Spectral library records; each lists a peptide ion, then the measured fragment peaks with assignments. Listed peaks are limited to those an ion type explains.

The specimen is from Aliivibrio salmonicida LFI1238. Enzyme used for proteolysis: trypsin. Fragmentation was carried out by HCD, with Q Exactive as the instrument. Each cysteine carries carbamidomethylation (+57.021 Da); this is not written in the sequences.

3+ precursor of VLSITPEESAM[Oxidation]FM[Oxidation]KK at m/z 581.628
(120.081,5%) immonium F
(129.102,21%) y(1)-H2O
(130.086,7%) y(1)-NH3
(147.113,9%) y(1)
(185.165,100%) a(2)
(213.160,35%) b(2)
(275.207,5%) y(2)
(282.181,9%) b(3)-H2O
(284.160,5%) internal SIT-H2O
(300.191,6%) b(3)
(302.171,15%) internal SIT
(310.141,3%) internal TPE-H2O
(328.150,4%) internal TPE
(356.145,11%) internal PEE
(415.255,2%) internal LSIT
(422.242,3%) y(3)
(502.234,3%) y(8)++
(505.314,3%) y(4)-CH4SO
(557.750,3%) y(9)-H2O++
(566.754,2%) y(9)++
(567.255,2%) y(9)++ iso1
(569.311,5%) y(4)
(583.282,36%) y(10)-CH4SO++
(606.274,3%) y(10)-H2O++
(615.280,46%) y(10)++
(633.805,16%) y(11)-CH4SO++
(652.347,3%) y(5)-CH4SO
(656.798,3%) y(11)-H2O++
(657.299,4%) y(11)-H2O++ iso1
(665.804,23%) y(11)++
(716.348,3%) y(5)
(723.389,3%) y(6)-CH4SO
(733.862,4%) y(13)-CH4SO++
(765.862,5%) y(13)++
(787.385,3%) y(6)
(810.417,7%) y(7)-CH4SO
(874.416,8%) y(7)
(939.460,9%) y(8)-CH4SO
(1003.457,8%) y(8)
(1068.503,5%) y(9)-CH4SO
(1132.502,4%) y(9)
(1165.556,20%) y(10)-CH4SO
(1229.553,17%) y(10)
(1266.607,4%) y(11)-CH4SO
(1330.599,2%) y(11)
Posterior probability: 0.99

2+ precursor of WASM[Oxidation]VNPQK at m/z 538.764
(84.045,11%) immonium Q-NH3
(84.081,55%) immonium K-NH3
(87.056,6%) immonium N
(101.071,8%) immonium Q
(101.108,7%) immonium K
(104.053,7%) immonium M
(129.102,71%) y(1)-H2O
(130.086,17%) y(1)-NH3
(147.113,25%) y(1)
(159.092,100%) immonium W
(230.129,39%) a(2)
(257.161,7%) y(2)-H2O
(258.124,18%) b(2)
(258.144,12%) y(2)-NH3
(275.171,8%) y(2)
(345.156,4%) b(3)
(372.224,40%) y(3)
(486.267,12%) y(4)
(530.251,8%) precursor-NH3++
(585.335,9%) y(5)
(668.371,2%) y(6)-CH4SO
(732.370,4%) y(6)
(755.404,14%) y(7)-CH4SO
(819.401,10%) y(7)
(826.440,2%) y(8)-CH4SO
(890.439,6%) y(8)
Posterior probability: 0.99